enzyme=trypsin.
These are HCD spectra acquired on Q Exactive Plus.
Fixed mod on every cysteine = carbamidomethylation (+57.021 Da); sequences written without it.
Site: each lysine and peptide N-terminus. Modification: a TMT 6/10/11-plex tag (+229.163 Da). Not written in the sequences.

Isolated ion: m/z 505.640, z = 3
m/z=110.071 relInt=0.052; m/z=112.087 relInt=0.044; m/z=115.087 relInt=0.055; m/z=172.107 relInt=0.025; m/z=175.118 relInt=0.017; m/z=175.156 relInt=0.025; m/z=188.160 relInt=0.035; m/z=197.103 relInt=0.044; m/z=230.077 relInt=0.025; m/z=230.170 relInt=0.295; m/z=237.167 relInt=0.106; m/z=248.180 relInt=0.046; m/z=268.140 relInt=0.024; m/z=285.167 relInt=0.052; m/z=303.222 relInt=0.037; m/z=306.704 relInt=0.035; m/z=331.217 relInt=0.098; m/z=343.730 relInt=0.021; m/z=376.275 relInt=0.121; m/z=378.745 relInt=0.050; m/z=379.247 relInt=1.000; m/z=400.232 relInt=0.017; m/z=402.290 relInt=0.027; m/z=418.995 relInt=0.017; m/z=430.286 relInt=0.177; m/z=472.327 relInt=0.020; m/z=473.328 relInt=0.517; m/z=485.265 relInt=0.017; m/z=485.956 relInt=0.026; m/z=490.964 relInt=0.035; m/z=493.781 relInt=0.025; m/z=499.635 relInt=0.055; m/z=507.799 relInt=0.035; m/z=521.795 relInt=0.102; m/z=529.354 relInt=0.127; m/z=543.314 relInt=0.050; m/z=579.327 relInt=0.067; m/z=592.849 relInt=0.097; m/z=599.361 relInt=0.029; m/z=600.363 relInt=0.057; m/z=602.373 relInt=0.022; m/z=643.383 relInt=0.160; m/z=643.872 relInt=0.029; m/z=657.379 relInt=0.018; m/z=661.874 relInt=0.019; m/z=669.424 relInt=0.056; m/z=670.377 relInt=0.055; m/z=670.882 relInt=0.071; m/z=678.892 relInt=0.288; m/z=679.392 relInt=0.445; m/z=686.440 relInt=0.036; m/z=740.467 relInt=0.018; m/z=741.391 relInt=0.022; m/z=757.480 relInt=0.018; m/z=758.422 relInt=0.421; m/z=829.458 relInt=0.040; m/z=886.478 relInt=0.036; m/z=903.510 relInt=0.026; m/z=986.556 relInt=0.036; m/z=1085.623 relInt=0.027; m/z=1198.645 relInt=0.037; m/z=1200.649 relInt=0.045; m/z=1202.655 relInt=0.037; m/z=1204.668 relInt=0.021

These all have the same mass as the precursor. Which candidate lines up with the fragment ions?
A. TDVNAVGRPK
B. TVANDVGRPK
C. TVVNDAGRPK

C fits best.

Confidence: very strong, 99%
Ion assignments: y5++ at 379.25 | y2+ at 473.33 | b5+ at 758.42 | intact tag at 230.17 | b2+ at 430.29 | b3+ at 529.35 | y1+ at 376.28 | y2++ at 237.17 | b8++ at 521.80 | b1+ at 331.22 | y9++ at 592.85 | y4-NH3+ at 669.42 | parent-H2O+++ at 499.64 | internal-AGR at 285.17 | y8++ at 543.31 | immonium R-NH3 at 112.09 | b6+ at 829.46 | a1+ at 303.22 | y7+ at 986.56 | b7+ at 886.48 | y3-NH3++ at 306.70 | y8+ at 1085.62 | a2+ at 402.29 | y7++ at 493.78 | internal-ND at 230.08 | b5-NH3+ at 741.39 | y4++ at 343.73 | y5+ at 757.48 | y7-NH3++ at 485.27